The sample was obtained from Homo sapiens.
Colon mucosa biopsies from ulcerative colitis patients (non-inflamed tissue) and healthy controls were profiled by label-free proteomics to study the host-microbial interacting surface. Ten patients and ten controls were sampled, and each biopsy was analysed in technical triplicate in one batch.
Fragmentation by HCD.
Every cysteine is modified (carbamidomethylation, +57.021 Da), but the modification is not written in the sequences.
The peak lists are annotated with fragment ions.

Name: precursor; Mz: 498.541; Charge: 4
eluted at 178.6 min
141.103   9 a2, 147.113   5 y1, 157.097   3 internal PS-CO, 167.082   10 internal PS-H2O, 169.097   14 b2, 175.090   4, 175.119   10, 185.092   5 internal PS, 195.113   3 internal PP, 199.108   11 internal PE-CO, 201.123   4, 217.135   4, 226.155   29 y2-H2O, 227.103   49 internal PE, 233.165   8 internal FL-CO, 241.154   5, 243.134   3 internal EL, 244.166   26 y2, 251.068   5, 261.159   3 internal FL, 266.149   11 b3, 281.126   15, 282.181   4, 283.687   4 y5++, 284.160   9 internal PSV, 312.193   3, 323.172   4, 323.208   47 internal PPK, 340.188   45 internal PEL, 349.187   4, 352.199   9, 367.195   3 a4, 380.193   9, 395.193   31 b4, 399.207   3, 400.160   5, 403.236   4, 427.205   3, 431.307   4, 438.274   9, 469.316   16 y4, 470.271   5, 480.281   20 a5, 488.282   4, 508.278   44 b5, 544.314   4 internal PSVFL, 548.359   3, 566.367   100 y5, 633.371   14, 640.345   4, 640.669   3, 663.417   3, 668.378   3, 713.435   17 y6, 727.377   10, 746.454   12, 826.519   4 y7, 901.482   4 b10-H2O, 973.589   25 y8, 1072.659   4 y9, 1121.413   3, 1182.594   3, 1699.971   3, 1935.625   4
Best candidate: PAPELLGGPSVFLFPPKPK (confidence 99%)
Molecular formula: C98H151N21O23
Calculated monoisotopic mass: 1990.1292 Da
Matched intensity: 76%
Observed mass: 1990.135 Da